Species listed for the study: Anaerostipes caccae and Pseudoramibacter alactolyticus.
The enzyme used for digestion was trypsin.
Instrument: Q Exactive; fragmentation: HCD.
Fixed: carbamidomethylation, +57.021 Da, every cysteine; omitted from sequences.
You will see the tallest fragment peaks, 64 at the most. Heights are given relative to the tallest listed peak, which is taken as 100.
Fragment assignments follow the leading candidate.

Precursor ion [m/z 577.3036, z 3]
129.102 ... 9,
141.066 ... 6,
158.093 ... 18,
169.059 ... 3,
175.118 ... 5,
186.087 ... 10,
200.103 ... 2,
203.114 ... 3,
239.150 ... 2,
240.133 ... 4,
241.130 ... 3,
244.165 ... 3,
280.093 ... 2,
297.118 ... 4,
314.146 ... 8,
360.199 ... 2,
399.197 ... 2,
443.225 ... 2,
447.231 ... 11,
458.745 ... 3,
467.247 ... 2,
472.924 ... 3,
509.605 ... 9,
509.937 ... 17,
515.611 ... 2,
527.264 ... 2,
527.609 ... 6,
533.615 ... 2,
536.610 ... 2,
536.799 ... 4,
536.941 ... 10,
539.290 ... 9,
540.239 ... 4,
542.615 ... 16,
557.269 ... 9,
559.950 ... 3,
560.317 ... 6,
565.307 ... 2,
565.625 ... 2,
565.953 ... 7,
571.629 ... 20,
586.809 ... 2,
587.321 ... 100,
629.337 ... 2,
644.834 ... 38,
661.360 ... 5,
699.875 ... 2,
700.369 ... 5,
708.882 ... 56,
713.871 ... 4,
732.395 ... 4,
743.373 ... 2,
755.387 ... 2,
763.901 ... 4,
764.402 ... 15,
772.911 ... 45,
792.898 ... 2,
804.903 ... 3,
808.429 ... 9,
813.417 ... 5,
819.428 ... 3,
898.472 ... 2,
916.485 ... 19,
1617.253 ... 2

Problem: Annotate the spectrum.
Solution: a_2 = 158.093, b_2-NH3 = 169.059, y_1 = 175.118, b_2 = 186.087, int(AQ) = 200.103, b_3-NH3 = 297.118, b_3 = 314.146, y_3 = 360.199, b_7-NH3^2+ = 399.197, int(AQKD) = 443.225, y_4 = 447.231, y_9^2+ = 458.745, y_13^3+ = 472.924, y_14^3+ = 515.611, y_10^2+ = 536.799, y_15^3+ = 539.290, b_5-NH3 = 540.239, b_5 = 557.269, y_5 = 560.317, precursor-NH3^3+ = 571.629, y_11^2+ = 587.321, y_12^2+ = 644.834, y_6 = 661.360, y_13-H2O^2+ = 699.875, y_13-NH3^2+ = 700.369, y_13^2+ = 708.882, y_7 = 732.395, y_14-H2O^2+ = 763.901, y_14-NH3^2+ = 764.402, y_14^2+ = 772.911, y_15^2+ = 808.429, y_8 = 819.428, y_9-H2O = 898.472, y_9 = 916.485

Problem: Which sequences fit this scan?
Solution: NAQKDTRPSATLSNAR, 99%